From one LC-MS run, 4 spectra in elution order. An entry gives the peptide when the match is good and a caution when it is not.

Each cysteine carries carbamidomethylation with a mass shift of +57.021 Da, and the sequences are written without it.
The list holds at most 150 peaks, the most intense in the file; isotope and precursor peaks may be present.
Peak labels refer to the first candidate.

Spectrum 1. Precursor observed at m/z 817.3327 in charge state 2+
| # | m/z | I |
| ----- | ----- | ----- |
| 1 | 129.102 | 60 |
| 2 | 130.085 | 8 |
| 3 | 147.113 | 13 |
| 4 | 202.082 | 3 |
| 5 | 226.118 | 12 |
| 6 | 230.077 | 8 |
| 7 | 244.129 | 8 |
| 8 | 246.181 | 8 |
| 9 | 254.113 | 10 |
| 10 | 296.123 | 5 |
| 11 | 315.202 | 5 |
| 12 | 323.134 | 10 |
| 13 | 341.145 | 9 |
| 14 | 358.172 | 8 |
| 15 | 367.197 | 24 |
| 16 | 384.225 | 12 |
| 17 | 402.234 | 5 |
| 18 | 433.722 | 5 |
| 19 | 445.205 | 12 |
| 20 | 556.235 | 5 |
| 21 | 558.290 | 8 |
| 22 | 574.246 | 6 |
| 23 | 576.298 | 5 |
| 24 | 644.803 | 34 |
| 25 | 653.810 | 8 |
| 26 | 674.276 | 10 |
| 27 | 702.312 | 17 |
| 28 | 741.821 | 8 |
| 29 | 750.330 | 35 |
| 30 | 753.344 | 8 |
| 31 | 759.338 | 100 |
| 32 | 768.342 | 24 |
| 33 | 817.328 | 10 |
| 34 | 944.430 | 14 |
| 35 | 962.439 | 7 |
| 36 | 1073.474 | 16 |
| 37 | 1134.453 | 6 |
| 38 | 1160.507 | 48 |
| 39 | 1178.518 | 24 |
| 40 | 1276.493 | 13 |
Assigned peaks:
y1 +K: 147.113
y2 +V: 246.181
y6: 674.276
y11: 1276.493
b2 +ND: 230.077
b3 +K: 358.172
b4 +S: 445.205
b5 +E: 574.246
b10: 1134.453
y1-H2O: 129.102
y1-NH3: 130.085
y3-H3PO4: 315.202
y4-H3PO4: 402.234
y6-H3PO4: 576.298
y9-H3PO4: 962.439
y11-H3PO4: 1178.518
y12-H3PO4^2: 653.810
b3-NH3: 341.145
b5-H2O: 556.235
a2: 202.082
parent-H3PO4^2: 768.342
parent^2: 817.328
Possible identities:
- NDKSEEEQSSSS[Phospho]VK (leaning)
- NDKSEEEQSSS[Phospho]SVK (doubtful)
Localization is not certain.
Organism: Homo sapiens

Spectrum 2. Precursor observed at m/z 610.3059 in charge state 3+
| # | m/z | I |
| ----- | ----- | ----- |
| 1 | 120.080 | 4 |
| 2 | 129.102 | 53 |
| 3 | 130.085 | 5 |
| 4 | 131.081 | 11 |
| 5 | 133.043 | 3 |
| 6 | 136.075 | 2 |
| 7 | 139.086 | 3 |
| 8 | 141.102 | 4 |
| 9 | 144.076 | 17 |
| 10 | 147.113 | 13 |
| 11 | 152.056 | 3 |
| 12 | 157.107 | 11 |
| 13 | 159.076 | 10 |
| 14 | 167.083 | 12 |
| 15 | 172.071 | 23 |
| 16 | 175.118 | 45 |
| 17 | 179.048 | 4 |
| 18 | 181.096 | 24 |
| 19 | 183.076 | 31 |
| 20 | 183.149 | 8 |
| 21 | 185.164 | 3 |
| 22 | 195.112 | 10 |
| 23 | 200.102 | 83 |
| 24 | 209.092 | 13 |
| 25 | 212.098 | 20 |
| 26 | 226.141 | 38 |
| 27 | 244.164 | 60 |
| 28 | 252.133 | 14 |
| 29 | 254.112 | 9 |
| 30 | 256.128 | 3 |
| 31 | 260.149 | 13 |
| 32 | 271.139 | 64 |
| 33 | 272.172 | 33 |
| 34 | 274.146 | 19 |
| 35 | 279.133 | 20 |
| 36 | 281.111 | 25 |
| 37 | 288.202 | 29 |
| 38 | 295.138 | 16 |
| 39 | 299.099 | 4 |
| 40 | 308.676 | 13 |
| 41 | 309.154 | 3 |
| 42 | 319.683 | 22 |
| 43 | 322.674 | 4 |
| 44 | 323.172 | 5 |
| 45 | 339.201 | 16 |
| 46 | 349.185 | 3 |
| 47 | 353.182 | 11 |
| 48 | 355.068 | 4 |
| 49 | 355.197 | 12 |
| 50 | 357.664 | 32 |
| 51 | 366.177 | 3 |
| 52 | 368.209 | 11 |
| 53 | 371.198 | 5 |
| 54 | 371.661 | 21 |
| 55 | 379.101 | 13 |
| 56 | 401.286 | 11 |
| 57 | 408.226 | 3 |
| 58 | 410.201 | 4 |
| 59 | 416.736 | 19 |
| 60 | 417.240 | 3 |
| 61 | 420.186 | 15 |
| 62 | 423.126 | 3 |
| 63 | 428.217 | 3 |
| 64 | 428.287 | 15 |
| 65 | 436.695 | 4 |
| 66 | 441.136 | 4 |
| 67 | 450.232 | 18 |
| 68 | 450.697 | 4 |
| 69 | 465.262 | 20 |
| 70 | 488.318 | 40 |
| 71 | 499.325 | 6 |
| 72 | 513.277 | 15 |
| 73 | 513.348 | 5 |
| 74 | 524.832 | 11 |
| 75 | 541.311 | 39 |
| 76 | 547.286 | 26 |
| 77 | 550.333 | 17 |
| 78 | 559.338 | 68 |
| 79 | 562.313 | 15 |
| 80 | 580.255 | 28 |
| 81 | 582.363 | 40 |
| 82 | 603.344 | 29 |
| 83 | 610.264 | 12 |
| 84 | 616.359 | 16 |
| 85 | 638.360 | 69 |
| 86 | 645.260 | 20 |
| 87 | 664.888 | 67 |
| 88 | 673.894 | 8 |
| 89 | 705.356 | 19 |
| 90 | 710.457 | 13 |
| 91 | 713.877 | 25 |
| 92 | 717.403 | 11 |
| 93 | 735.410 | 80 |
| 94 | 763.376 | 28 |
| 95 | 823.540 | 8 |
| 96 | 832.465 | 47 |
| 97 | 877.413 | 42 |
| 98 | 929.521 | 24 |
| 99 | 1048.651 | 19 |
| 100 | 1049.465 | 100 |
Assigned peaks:
y1 +R: 175.118
y2 +P: 272.172
y5 +PAT: 541.311
y6 +P: 638.360
y6^2: 319.683
y7 +P: 735.410
y7^2: 368.209
y8 +P: 832.465
y8^2: 416.736
y9 +P: 929.521
y9^2: 465.262
y11^2 +PP: 562.313
b2 +SA: 159.076
b3 +P: 256.128
b5 +TA: 428.217
y1-H2O: 157.107
y7-H2O: 717.403
y8-NH3^2: 408.226
b5-H2O: 410.201
b8-H3PO4: 705.356
a2: 131.081
int(PTAPT[Phospho]P): 645.260
y8^2+i: 417.240
Possible identities:
- SAPTAPT[Phospho]PPPPPPPATPR (fairly confident)
- SAPT[Phospho]APTPPPPPPPATPR (doubtful)
Localization is not certain.
Chemical formula: C80H126N21O26P
Bonds covered: 11 of 17
Organism: Homo sapiens

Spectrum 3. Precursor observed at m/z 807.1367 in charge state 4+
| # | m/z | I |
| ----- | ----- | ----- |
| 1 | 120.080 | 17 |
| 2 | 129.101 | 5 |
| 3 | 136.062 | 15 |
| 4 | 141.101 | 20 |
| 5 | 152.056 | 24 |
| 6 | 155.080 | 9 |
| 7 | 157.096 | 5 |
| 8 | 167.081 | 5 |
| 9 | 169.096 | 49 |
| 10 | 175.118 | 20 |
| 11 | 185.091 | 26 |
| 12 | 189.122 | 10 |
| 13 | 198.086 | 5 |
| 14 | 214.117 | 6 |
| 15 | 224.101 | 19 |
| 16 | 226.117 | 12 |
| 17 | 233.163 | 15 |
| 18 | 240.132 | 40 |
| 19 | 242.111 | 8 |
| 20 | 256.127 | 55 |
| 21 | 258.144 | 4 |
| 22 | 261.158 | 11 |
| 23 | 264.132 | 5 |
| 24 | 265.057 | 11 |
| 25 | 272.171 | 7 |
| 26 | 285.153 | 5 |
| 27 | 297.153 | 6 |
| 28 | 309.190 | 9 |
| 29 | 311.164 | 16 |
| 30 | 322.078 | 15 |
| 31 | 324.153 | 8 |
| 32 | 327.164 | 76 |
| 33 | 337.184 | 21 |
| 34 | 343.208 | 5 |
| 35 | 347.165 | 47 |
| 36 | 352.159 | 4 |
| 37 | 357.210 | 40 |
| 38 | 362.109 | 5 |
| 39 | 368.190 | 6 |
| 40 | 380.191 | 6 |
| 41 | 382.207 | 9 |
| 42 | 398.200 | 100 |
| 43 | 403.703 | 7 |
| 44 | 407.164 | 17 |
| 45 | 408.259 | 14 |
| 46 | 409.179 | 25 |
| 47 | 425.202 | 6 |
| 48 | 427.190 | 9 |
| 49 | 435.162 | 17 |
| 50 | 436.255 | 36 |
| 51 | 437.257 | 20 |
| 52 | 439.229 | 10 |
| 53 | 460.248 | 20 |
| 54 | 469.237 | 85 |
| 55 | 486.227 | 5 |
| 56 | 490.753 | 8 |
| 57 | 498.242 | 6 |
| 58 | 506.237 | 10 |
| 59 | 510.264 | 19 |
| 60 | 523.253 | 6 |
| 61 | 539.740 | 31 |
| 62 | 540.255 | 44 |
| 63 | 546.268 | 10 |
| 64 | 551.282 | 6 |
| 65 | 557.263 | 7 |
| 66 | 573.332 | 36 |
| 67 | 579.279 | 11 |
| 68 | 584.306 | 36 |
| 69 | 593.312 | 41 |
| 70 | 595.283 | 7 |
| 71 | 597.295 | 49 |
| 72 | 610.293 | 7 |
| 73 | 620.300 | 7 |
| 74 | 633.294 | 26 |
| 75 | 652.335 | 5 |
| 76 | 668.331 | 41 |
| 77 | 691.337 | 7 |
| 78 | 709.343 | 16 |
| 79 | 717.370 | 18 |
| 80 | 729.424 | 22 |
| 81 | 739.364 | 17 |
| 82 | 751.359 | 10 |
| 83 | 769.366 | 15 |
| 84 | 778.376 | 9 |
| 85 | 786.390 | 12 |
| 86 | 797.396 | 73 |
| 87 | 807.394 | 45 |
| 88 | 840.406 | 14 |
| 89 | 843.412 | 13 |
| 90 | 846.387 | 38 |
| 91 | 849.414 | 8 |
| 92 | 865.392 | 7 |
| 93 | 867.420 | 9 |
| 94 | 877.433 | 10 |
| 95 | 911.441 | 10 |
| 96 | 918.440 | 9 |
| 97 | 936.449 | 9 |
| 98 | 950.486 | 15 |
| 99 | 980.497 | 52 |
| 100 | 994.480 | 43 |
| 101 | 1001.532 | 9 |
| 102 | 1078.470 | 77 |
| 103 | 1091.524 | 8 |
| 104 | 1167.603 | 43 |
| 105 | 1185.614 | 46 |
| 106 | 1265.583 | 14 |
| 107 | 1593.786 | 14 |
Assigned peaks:
y1 +R: 175.118
y3 +GD: 347.165
y4 +I: 460.248
y5 +L: 573.332
y7 +GV: 729.424
y10 +GSQ: 1001.532
y12 +PS[Phospho]: 1265.583
y12^2: 633.294
y18^2: 846.387
b2 +[Acetyl]-AA: 185.091
b3 +A: 256.127
b4 +A: 327.164
b5 +A: 398.200
b6 +A: 469.237
b8 +AG: 597.295
b9 +A: 668.331
b10 +A: 739.364
y12-H3PO4: 1167.603
y12-H3PO4^2: 584.306
y18-H3PO4: 1593.786
y18-H3PO4^2: 797.396
b2-H2O: 167.081
b5-H2O: 380.191
b8-H2O: 579.279
b11-H2O: 778.376
b13-H2O: 936.449
a2: 157.096
int(AP-CO): 141.101
int(PG): 155.080
int(AP): 169.096
int(AAA): 214.117
int(PGS-H2O): 224.101
int(GAP): 226.117
int(AAP): 240.132
int(PGS): 242.111
int(PS[Phospho]): 265.057
int(QGV): 285.153
int(AGAP): 297.153
int(PS[Phospho]G): 322.078
int(PAAAA): 382.207
int(PGSGGA): 427.190
int(PAAAAG): 439.229
Possible identities:
- [Acetyl]-AAAAAAAGAAGSAAPAAAAGAPGSGGAPS[Phospho]GSQGVLIGDR (leaning)
- [Acetyl]-AAAAAAAGAAGSAAPAAAAGAPGSGGAPSGS[Phospho]QGVLIGDR (doubtful)
Localization is not certain.
Organism: Homo sapiens

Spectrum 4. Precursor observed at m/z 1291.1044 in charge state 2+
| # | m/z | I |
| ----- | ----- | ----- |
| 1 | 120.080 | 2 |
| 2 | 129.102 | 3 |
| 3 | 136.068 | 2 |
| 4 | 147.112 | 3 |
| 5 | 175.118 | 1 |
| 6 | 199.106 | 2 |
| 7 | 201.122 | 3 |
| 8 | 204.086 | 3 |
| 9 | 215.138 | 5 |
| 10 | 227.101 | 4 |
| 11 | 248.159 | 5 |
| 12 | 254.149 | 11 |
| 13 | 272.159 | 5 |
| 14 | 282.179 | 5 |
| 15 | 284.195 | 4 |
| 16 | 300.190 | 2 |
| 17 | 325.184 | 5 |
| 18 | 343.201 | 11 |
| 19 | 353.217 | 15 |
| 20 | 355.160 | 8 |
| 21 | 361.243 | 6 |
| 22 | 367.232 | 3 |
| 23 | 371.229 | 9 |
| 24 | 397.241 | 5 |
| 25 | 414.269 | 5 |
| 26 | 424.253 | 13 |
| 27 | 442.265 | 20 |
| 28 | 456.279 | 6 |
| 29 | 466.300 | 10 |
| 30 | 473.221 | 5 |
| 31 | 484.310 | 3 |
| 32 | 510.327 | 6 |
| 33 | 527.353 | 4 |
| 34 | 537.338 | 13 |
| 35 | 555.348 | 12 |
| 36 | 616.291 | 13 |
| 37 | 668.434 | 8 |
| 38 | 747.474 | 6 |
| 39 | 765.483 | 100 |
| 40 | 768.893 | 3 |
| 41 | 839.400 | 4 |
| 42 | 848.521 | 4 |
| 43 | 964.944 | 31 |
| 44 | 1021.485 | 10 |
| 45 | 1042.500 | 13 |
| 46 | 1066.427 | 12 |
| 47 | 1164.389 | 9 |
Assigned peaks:
y1 +K: 147.112
y2 +T: 248.159
y3 +L: 361.243
y6 +PPL: 668.434
y7 +P: 765.483
b3 +ASL: 272.159
b4 +V: 371.229
b5 +A: 442.265
b6 +L: 555.348
y1-H2O: 129.102
y7-H2O: 747.474
y8-H3PO4: 848.521
y17-H3PO4^2: 964.944
y18-H3PO4^2: 1021.485
b3-H2O: 254.149
b4-H2O: 353.217
b5-H2O: 424.253
b6-H2O: 537.338
a5: 414.269
a6: 527.353
int(PE-CO): 199.106
int(SL): 201.122
int(LT): 215.138
int(PE): 227.101
int(ALP): 282.179
int(LVA): 284.195
int(SLV): 300.190
int(PEQ): 355.160
Possible identities:
- ASLVALPEQTAS[Phospho]EEET[Phospho]PPPLLTK (tentative)
- ASLVALPEQT[Phospho]ASEEET[Phospho]PPPLLTK (doubtful)
Localization is not certain.
Organism: Homo sapiens

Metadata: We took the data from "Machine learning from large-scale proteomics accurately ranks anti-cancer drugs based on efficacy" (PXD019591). This sample is of Homo sapiens origin. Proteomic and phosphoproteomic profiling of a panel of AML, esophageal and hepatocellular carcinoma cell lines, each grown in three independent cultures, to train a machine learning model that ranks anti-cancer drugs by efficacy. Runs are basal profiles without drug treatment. Sample details: material: cancer cell line. Peptides were produced with trypsin as the protease. Analysis was carried out on Q Exactive Plus.